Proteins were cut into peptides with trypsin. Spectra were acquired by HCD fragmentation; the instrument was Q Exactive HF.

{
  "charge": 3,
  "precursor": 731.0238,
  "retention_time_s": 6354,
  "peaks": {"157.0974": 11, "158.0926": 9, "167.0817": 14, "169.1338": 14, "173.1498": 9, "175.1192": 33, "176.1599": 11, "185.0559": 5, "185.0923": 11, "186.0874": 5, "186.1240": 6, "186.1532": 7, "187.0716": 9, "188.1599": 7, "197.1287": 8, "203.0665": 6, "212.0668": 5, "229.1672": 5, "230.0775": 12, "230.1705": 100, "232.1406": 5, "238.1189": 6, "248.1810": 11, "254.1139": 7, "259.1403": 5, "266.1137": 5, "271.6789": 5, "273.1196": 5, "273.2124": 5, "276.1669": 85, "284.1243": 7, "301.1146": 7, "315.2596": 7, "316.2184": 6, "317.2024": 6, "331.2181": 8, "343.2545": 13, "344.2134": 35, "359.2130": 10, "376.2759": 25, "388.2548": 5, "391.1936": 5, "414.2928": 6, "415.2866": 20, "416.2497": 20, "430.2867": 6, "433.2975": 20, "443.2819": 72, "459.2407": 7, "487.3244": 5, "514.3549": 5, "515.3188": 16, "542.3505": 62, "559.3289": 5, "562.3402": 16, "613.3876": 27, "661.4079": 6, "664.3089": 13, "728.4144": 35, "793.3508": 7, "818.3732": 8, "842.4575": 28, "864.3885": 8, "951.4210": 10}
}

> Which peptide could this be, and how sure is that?
[+229.1629]-NVVADNVDSPSAEC[+57.0215]LDTR
Conf.: 99%

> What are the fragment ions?
157.0974	internal SP-CO
158.0926	y1-NH3
167.0817	internal SP-H2O
175.1192	y1
185.0559	internal DS-H2O
185.0923	internal SP
187.0716	internal AD
203.0665	internal DS
230.0775	internal DN
230.1705	tag ion
259.1403	y2-NH3
276.1669	y2
301.1146	internal ADN
316.2184	a1
344.2134	b1
391.1936	y3
415.2866	a2
443.2819	b2
514.3549	a3
542.3505	b3
613.3876	b4
664.3089	y5
728.4144	b5
793.3508	y6
842.4575	b6
864.3885	y7
951.4210	y8

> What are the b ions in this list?
b1, b2, b3, b4, b5 and b6.

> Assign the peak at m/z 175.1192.
At m/z 175.1192 the ion is y1, which denotes the last residue (R), charge 1+.

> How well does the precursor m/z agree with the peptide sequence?
Computed m/z 731.0215, giving +3.2 ppm error.